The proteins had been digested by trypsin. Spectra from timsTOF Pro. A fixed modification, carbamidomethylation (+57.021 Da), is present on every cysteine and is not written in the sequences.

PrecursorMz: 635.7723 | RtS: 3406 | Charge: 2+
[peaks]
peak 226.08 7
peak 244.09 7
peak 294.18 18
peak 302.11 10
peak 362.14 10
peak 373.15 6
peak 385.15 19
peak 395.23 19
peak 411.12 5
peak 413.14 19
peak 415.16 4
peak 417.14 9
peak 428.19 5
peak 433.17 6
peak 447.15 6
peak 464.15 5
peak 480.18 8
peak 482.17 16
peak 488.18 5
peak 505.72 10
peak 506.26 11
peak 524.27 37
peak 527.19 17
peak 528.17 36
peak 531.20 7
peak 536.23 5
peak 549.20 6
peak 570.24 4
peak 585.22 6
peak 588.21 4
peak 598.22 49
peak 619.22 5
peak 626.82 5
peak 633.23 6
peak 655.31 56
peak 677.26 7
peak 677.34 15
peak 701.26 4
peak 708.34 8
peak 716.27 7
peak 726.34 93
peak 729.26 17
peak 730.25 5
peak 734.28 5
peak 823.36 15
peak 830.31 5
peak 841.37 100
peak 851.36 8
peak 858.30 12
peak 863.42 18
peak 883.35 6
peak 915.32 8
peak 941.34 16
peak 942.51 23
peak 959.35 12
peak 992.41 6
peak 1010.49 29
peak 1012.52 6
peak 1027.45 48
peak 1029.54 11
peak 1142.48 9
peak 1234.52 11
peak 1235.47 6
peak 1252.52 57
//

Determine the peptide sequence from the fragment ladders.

The precursor's neutral mass is 1269.530 Da, given m/z 635.7723 and charge 2+.

y fragments, read from the C-terminus, starting with one water and one proton (19.018):
y2 294.18: +275.16 = a gap, perhaps F + K
y3 395.23: +101.05 = T
y4 524.27: +129.04 = E
y5 655.31: +131.04 = M
y6 726.34: +71.03 = A
y7 841.37: +115.03 = D
y8 1027.45: +186.08 = W
y9 1142.48: +115.03 = D
Going from the last y ion to the whole peptide (MH+): 128.06 = Q

That gives QDWDAMET{275.16}; these steps do not settle the rest.

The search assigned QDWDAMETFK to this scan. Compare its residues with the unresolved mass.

The gap of 275.16 is FK, calculated 275.163.
The whole peptide comes to 1269.534 Da, against 1269.530 measured.

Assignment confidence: very strong
Fragment assignments:
294.18  y(2) +FK
395.23  y(3) +T
524.27  y(4) +E
655.31  y(5) +M
726.34  y(6) +A
841.37  y(7) +D
1027.45  y(8) +W
1142.48  y(9) +D
244.09  b(2) +QD
506.26  y(4)-H2O
708.34  y(6)-H2O
823.36  y(7)-H2O
505.72  y(8)-NH3++
226.08  b(2)-H2O
413.14  b(3)-NH3
527.19  b(4)-H2O
528.17  b(4)-NH3
729.26  b(6)-H2O
730.25  b(6)-NH3
858.30  b(7)-H2O
959.35  b(8)-H2O
302.11  internal DW
362.14  internal MET
417.14  internal DWD
433.17  internal AMET
447.15  internal DAME
488.18  internal DWDA